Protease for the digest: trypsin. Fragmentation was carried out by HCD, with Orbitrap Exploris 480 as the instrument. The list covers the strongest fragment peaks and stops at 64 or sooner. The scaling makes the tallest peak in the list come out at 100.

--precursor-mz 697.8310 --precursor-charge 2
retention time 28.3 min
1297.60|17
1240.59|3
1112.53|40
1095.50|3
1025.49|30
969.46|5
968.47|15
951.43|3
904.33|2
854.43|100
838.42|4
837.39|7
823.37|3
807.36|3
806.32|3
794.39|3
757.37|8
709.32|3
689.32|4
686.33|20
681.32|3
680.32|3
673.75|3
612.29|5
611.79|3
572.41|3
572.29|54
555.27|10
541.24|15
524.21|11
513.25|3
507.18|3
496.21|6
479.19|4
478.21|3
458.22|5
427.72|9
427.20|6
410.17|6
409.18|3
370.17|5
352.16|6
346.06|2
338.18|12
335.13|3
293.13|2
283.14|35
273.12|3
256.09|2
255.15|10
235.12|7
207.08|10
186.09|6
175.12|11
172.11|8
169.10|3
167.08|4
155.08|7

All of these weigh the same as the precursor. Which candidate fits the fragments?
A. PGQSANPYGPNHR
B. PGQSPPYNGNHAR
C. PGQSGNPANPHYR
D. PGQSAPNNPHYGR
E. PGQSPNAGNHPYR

Candidate C, PGQSGNPANPHYR. Totals of matched b and y ions: 10 for A, 9 for B, 20 for C, 9 for D and 14 for E.

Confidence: 0.99
Peak labels:
y7	854.43
y4	572.29
y10	1112.53
b3	283.14
y9	1025.49
y5	686.33
y12	1297.60
y8	968.47
b6	541.24
y2	338.18
b6-17	524.21
y1	175.12
a3	255.15
y4-17	555.27
y7(2+)	427.72
y6	757.37
internal-PH	235.12
b2	155.08
y7-17	837.39
b5-17	410.17
internal-GQ	186.09
b5	427.20
b4-18	352.16
b4	370.17
y11-17(2+)	612.29
y3-17	458.22
p-17(2+)	689.32
y8-17	951.43
b8	709.32
b5-18	409.18
y9(2+)	513.25
internal-GQS	273.12
y11-18(2+)	611.79
y11	1240.59
b9	823.37
y10-17	1095.50
internal-PA	169.10